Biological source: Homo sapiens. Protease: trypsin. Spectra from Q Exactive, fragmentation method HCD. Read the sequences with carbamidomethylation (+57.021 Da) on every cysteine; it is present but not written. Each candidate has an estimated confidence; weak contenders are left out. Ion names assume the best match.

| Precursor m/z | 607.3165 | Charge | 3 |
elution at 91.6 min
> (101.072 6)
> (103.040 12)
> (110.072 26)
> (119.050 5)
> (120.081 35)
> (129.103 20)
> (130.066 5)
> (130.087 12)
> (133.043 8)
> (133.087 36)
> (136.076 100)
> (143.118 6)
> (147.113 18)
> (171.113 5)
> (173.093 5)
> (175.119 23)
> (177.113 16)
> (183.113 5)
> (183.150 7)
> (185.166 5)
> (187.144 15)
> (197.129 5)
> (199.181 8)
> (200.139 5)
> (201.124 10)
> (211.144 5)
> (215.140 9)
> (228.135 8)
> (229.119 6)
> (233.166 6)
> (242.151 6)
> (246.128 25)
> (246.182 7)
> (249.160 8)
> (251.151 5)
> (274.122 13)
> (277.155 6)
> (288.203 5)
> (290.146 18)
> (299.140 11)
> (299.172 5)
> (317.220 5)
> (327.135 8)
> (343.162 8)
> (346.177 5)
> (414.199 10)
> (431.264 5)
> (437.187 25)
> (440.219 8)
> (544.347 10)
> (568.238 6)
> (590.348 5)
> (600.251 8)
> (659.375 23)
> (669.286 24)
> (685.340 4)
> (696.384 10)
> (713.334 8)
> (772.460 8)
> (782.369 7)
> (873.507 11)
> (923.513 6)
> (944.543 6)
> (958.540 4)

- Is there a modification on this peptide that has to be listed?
  No, nothing to report.

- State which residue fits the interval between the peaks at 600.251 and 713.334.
  The distance between the peaks is 113.083, which fits the residue mass of leucine or isoleucine (L/I), 113.084.

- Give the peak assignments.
  129.103 = y1-H2O, 130.087 = y1-NH3, 133.043 = a1, 136.076 = imm. Y, 147.113 = y1, 246.128 = a2, 246.182 = y2, 274.122 = b2, 299.172 = int(LNA), 317.220 = y3, 343.162 = int(DLN), 414.199 = int(DLNA), 431.264 = y4, 437.187 = b3, 440.219 = int(LYY), 544.347 = y5, 600.251 = b4, 659.375 = y6, 685.340 = a5, 713.334 = b5, 772.460 = y7, 873.507 = y8, 944.543 = y9

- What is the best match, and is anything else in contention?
  - CLYYLYATLDLNAVK [very strong, 99%]

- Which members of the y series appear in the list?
  y1, y2, y3, y4, y5, y6, y7, y8 and y9.